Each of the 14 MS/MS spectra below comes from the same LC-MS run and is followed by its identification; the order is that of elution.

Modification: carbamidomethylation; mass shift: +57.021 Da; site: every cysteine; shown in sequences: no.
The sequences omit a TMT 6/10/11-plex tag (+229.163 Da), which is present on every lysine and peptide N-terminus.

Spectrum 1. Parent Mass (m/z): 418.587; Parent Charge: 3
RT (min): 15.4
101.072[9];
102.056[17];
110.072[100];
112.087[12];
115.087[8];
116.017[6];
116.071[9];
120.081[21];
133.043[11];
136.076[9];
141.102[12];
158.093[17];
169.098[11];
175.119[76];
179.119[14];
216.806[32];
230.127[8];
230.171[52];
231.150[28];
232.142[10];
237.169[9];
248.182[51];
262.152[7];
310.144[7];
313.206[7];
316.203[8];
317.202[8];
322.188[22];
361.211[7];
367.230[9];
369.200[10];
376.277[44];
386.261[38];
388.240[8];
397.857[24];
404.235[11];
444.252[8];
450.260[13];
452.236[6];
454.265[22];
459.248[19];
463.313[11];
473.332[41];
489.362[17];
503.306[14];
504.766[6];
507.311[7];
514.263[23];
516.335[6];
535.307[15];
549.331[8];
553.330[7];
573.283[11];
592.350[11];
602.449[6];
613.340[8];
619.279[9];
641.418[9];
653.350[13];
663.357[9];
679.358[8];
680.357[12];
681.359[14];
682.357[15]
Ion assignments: y1 376.28; y2 473.33; y2++ 237.17; y4 641.42; b2 514.26; b3 613.34; imm H 110.07; intact tag 230.17
First choice: M(ox)HVPAPK
Match probability: 0.95

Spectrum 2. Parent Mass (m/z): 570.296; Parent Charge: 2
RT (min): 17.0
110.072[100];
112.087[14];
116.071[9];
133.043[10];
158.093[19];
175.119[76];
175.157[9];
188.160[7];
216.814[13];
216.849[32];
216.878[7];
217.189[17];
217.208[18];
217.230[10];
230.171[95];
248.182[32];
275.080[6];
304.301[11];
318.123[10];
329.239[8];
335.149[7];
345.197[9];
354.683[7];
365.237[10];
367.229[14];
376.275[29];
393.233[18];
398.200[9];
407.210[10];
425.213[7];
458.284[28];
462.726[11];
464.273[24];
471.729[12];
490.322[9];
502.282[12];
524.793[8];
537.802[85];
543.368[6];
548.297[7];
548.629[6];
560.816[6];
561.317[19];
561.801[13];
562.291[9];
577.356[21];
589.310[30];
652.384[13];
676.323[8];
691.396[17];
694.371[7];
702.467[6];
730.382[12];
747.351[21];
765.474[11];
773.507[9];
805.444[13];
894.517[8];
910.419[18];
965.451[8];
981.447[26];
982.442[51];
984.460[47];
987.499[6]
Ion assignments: y1 175.12; y2 335.15; y5 676.32; y6 747.35; b1 393.23; b2 464.27; b3 577.36; b4 691.40; b5 805.44; y1-NH3 158.09; y2-NH3 318.12; a1 365.24; imm R-NH3 112.09; imm C(cam) 133.04; intact tag 230.17
First choice: YAINNCR
Match probability: 0.99

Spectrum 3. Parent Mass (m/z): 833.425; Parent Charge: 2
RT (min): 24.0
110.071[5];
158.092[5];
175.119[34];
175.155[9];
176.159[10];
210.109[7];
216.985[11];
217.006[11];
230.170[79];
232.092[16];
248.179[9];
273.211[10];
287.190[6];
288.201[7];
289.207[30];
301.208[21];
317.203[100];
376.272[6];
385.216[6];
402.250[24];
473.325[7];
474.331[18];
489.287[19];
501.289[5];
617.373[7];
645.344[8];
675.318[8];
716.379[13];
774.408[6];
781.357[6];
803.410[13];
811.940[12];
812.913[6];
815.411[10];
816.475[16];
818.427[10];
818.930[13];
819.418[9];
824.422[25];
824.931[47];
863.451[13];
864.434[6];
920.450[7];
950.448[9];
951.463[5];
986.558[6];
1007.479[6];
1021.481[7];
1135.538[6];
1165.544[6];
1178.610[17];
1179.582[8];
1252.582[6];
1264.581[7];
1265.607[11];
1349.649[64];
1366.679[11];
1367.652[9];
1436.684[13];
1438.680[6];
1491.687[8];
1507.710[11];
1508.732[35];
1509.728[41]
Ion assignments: y1 175.12; y2 288.20; y3 402.25; y7 803.41; y11 1165.54; y12 1252.58; y13 1349.65; y13++ 675.32; b1 317.20; b3 501.29; b5 645.34; b6 716.38; b7 863.45; b8 920.45; b10 1135.54; b11 1264.58; y1-NH3 158.09; y3-NH3 385.22; a1 289.21; parent-H2O++ 824.42; int. SGS 232.09; intact tag 230.17; parent-H2O++ isotope 824.93
First choice: SPSGSAFGSQENLR
Match probability: 0.99

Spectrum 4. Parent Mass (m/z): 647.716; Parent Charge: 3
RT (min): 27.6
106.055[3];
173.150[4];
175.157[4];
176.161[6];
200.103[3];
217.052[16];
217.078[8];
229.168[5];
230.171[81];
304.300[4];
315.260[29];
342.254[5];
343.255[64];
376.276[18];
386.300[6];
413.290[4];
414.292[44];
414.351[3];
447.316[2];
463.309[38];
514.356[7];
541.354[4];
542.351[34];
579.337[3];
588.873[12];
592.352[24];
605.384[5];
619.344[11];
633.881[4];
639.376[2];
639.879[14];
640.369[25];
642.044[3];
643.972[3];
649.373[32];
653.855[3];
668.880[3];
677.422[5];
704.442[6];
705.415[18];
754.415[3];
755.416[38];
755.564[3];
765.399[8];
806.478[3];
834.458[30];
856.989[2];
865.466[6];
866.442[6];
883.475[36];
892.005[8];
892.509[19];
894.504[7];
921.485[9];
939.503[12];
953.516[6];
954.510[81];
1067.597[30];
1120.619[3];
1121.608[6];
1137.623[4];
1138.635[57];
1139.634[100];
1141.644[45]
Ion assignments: y1 376.28; y2 447.32; y4 605.38; y7++ 588.87; b3 579.34; b5 765.40; b7++ 619.34; b8++ 668.88; parent-NH3+++ 642.04; intact tag 230.17
First choice: SYVADKDVASAK
Match probability: 0.90

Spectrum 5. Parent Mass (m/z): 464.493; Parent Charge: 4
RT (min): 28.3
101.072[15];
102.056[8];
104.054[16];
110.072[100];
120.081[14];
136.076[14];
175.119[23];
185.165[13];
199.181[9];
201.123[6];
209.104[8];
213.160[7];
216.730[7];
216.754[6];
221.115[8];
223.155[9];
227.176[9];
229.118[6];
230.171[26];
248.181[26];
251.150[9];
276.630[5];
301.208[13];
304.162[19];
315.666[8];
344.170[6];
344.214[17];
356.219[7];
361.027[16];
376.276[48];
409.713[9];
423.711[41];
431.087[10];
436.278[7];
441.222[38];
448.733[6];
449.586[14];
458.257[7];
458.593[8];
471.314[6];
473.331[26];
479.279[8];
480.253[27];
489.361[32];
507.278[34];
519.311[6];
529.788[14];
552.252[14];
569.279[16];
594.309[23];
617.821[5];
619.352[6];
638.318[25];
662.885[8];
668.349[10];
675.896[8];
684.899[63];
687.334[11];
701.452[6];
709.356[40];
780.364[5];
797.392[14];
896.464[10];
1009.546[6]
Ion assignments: y1 175.12; y2 304.16; y3 441.22; y3++ 221.12; y4 569.28; y5 668.35; y6 797.39; y7 896.46; y7++ 448.73; y8 1009.55; b1 344.21; b2 507.28; b3 638.32; b4 709.36; b5++ 423.71; b6++ 480.25; b7++ 529.79; b8++ 594.31; y4-NH3 552.25; y4-NH3++ 276.63; y6-NH3 780.36; a2 479.28; int. LV-CO 185.17; int. VE-CO 201.12; int. AH 209.10; int. LV 213.16; int. HL-CO 223.16; int. VE 229.12; int. HL 251.15; imm Q 101.07; imm E 102.06; imm M 104.05; imm H 110.07; imm Y 136.08; intact tag 230.17
First choice: NYMAHLVEVQHER
Match probability: 0.99

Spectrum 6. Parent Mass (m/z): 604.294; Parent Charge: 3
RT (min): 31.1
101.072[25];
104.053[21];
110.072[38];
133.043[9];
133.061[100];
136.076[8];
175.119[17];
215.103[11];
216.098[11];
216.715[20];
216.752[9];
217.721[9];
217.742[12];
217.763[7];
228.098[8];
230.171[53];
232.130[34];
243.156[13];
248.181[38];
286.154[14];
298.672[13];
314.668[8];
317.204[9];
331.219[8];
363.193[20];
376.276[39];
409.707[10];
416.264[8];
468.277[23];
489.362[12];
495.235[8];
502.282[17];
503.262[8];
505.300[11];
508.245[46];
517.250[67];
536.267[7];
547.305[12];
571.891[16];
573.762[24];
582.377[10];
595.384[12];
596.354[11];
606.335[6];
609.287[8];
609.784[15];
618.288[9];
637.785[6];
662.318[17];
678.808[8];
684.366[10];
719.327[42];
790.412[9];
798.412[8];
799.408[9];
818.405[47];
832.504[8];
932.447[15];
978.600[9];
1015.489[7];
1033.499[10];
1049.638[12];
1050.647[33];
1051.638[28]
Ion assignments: y1 133.06; y2 232.13; b4 502.28; b5 662.32; b6 719.33; b7 818.41; b8 932.45; b9 1033.50; y2-NH3 215.10; b9-H2O 1015.49; a7 790.41; int. SGA 216.10; imm M 104.05; imm C(cam) 133.04; intact tag 230.17
First choice: GSGACGVNTMASSAVVN
Match probability: 0.99

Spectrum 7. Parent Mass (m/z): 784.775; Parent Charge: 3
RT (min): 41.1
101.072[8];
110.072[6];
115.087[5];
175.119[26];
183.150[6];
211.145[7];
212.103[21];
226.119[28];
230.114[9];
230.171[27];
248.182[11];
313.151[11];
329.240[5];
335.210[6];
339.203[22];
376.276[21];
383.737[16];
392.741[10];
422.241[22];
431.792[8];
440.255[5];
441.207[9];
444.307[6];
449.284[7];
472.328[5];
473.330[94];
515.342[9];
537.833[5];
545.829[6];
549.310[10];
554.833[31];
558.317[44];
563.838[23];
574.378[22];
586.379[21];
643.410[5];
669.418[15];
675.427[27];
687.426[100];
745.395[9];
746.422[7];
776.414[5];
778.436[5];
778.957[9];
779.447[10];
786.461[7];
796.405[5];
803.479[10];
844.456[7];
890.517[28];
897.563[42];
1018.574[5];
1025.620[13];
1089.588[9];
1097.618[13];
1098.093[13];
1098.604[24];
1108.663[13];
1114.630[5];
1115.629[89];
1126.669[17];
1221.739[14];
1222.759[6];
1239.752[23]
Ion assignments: y1 175.12; y6 796.41; b5 745.40; b6 844.46; b11++ 778.96; b16++ 1089.59; y11-NH3++ 746.42; imm Q 101.07; intact tag 230.17
First choice: GEETVVIGQGKPYVFDR
Match probability: 0.90
Probably mixed in: TIAATPIQTLPQSQTTPK/3 at m/z 785.46, with y1 376.28; y2 473.33; b3 515.34; y3 574.38; b4 586.38; y4 675.43; b5 687.43; y5 803.48; y6 890.52; b7 897.56; y7 1018.57; b8 1025.62; y8 1115.63; b9 1126.67; b10 1239.75

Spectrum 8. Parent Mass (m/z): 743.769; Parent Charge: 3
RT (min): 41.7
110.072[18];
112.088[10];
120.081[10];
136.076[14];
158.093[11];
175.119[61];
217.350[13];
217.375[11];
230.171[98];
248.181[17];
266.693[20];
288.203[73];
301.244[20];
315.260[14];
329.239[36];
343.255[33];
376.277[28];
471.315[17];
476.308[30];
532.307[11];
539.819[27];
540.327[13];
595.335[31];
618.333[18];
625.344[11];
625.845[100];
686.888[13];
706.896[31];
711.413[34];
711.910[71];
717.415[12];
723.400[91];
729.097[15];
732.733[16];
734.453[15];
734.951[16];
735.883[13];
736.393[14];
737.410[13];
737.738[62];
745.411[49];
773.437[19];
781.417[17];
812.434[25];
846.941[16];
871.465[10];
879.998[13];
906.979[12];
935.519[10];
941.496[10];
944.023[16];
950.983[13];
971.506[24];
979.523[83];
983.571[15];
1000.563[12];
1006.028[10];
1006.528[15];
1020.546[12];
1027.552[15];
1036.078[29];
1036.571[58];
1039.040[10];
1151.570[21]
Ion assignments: y1 175.12; y2++ 266.69; y6 1020.55; y14++ 880.00; y15++ 944.02; b1 343.26; b2 471.32; b6 773.44; b8 983.57; y1-NH3 158.09; y15-NH3++ 935.52; a1 315.26; imm R-NH3 112.09; intact tag 230.17
First choice: LQGTSGPLLLTEEEKR
Match probability: 0.90

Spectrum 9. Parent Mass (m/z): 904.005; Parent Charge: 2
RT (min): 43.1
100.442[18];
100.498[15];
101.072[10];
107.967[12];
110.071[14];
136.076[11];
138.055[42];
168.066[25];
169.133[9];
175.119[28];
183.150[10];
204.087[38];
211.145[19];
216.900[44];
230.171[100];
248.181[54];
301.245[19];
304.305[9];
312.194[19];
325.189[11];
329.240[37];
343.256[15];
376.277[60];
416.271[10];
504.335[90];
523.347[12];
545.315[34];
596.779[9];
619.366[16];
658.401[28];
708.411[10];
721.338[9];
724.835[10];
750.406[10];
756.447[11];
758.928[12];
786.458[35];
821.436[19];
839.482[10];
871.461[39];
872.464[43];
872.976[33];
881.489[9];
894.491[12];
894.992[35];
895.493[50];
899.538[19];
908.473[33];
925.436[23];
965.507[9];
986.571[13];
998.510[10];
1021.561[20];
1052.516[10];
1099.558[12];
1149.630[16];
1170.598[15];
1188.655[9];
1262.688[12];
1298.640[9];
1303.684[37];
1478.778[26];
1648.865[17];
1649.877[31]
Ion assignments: y1 376.28; y2 504.34; y3 619.37; y4 750.41; y5 821.44; y6 908.47; y7 1021.56; y8 1149.63; y9 1262.69; y11 1478.78; b1 329.24; b2 416.27; b3 545.32; b4 658.40; b5 786.46; b6 899.54; b7 986.57; b9 1188.66; b10 1303.68; a1 301.25; parent-H2O++ 894.99; parent-NH3++ 895.49; imm Q 101.07; intact tag 230.17
First choice: VSELQLSAMDQK
Match probability: 0.99

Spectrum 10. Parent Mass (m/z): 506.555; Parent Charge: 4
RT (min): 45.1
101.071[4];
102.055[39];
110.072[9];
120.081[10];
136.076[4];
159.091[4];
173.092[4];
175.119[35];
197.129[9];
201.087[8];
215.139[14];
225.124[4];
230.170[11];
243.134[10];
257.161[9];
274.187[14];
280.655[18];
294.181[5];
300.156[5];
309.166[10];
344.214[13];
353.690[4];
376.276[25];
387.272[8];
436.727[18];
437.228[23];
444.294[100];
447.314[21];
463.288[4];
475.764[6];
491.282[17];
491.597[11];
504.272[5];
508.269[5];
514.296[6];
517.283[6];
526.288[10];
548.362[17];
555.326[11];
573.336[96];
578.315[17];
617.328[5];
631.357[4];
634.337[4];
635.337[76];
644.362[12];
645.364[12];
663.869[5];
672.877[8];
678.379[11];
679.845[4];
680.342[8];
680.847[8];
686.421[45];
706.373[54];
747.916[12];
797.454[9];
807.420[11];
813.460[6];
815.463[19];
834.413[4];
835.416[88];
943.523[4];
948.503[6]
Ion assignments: y1 376.28; y2 447.31; y3 548.36; b2 514.30; b4 813.46; b5++ 475.76; b6++ 526.29; b8++ 631.36; b6-H2O++ 517.28; b9-H2O++ 672.88; b12-H2O++ 815.46; imm H 110.07; imm F 120.08; imm W 159.09; intact tag 230.17
First choice: FHWIHTPLTLTAK
Match probability: 0.90

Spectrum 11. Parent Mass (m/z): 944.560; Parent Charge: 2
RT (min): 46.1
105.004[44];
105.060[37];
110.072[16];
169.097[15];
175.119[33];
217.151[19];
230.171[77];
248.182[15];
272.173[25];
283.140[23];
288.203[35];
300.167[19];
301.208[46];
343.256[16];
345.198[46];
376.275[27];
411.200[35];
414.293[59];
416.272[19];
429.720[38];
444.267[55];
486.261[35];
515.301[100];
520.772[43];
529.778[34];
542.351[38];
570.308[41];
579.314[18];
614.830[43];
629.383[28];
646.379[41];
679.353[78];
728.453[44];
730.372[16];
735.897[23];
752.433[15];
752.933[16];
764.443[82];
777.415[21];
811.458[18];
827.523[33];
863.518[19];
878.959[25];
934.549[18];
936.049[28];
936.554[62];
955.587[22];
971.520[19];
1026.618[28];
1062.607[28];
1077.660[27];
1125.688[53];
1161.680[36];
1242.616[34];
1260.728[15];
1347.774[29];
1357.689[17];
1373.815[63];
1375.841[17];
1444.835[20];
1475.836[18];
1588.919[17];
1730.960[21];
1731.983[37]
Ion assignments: y1 175.12; y2 272.17; y9 1077.66; y12 1373.82; y13 1444.84; b1 345.20; b2 444.27; b3 515.30; b6 811.46; b12++ 752.43; a2 416.27; parent-NH3++ 936.05; imm H 110.07; intact tag 230.17; b12++ isotope 752.93; parent-NH3++ isotope 936.55
First choice: DVAPQAPVHFLVIPR
Match probability: 0.99

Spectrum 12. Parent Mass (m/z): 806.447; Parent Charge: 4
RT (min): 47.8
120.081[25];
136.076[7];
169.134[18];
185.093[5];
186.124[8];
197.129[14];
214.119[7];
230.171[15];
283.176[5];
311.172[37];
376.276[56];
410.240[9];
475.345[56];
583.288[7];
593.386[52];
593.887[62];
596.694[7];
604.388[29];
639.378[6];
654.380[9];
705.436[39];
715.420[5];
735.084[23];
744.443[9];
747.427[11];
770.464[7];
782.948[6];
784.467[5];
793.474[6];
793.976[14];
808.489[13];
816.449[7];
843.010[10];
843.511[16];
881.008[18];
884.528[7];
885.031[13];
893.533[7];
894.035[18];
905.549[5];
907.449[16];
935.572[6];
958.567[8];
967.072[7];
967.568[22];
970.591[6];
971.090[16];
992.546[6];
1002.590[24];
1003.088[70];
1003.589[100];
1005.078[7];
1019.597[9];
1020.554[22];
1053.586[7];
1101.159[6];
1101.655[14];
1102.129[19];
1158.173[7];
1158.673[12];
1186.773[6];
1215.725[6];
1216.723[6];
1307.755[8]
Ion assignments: y10 1307.76; y10++ 654.38; y13++ 782.95; y15++ 881.01; y17++ 1005.08; y18++ 1053.59; y19++ 1102.13; y19+++ 735.08; y20++ 1158.67; b5 747.43; b6 907.45; b7 1020.55; a7 992.55; imm F 120.08; imm Y 136.08; intact tag 230.17
First choice: IGPSYCLPPTFPVASVPCKPGGPIPR
Match probability: 0.90
Probably mixed in: VETGVLKPGM(ox)VVTFAPVNVTTEVK/4 at m/z 805.48, with y1 376.28; y2 475.35; y3 604.39; y4 705.44; b5 715.42; y6 905.55; y7 1019.60; y9 1215.73

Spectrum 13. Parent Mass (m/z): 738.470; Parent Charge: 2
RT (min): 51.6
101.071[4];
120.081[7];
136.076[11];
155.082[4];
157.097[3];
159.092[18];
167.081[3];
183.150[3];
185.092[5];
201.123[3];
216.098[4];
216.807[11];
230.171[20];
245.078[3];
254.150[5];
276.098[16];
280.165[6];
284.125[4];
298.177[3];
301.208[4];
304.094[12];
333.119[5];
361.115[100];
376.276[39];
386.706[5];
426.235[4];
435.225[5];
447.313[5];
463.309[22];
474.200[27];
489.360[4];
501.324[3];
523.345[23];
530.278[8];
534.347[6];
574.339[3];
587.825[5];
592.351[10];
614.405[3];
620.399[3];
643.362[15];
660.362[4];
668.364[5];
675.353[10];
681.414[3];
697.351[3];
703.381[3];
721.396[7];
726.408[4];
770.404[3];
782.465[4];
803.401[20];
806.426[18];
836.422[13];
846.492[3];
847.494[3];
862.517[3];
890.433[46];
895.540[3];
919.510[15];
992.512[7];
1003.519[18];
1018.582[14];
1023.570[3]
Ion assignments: y1 376.28; y2 489.36; y3 620.40; b1 301.21; b3 501.32; b4 614.41; intact tag 230.17
First choice: AVTILEMIK
Match probability: 0.90

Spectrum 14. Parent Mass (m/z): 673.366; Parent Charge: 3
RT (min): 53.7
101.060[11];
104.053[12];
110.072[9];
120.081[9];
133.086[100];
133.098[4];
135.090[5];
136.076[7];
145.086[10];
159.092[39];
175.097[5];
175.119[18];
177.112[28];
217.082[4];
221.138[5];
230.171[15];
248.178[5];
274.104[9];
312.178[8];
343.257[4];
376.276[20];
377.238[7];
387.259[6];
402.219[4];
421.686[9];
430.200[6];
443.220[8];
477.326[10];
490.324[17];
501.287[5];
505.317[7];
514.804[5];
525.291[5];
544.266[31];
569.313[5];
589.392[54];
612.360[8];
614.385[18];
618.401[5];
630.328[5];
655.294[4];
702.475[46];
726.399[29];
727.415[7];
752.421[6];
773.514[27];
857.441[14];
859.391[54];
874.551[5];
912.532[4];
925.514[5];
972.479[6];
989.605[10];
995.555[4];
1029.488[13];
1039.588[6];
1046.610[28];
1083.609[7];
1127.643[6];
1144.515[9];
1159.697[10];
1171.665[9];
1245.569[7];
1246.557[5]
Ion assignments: y1 175.12; y2 312.18; y3 443.22; y4 544.27; y6 859.39; y6++ 430.20; y7 972.48; y8 1029.49; y9 1144.52; y10 1245.57; b1 377.24; b2 490.32; b3 589.39; b4 702.48; b5 773.51; b6 874.55; b8 1046.61; b9 1159.70; y5-H2O 655.29; y6-NH3++ 421.69; int. TD 217.08; int. TDG 274.10; imm M 104.05; imm H 110.07; imm F 120.08; imm W 159.09; intact tag 230.17
First choice: FLVLATDGLWETMHR
Match probability: 0.99

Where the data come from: The sample analysed here came from Rattus norvegicus. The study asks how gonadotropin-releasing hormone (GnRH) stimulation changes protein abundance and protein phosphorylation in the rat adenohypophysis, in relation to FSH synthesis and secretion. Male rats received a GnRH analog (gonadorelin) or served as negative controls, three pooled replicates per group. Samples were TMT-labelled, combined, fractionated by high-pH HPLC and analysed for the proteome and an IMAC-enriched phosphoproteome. Sample conditions: material: adenohypophysis; multiplexed conditions: negative control and GnRH (gonadorelin) treated. The proteins were cleaved with trypsin. MS instrument: Q Exactive HF | fragmentation: HCD.